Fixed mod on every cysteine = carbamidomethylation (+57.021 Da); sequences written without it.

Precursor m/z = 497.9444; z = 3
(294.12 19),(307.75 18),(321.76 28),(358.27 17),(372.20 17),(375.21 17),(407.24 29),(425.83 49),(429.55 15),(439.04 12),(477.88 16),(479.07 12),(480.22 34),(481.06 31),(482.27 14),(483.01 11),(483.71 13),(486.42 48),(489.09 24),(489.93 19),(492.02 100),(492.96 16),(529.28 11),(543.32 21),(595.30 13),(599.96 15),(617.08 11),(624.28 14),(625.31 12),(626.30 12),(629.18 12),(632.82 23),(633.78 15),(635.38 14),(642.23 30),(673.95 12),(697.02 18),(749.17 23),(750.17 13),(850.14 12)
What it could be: {"VKWDLTDNLIFK": "confident"}
Monoisotopic mass: 1490.8133 Da
Bond coverage: 9 of 11
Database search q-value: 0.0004
Fragment matches: 294.12: y2, 321.76: b5++, 372.20: b6++, 375.21: y6++, 407.24: y3, 425.83: y7++, 429.55: b7++, 486.42: b8++, 492.02: p-H2O+++, 529.28: b4, 543.32: b9++, 599.96: b10++, 632.82: y10++, 642.23: b5, 697.02: y11++, 749.17: y6, 750.17: y6 isotope

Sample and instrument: Proteins were digested with trypsin. Precursor fragmentation: CID. Fragment tolerance: 0.5 m/z.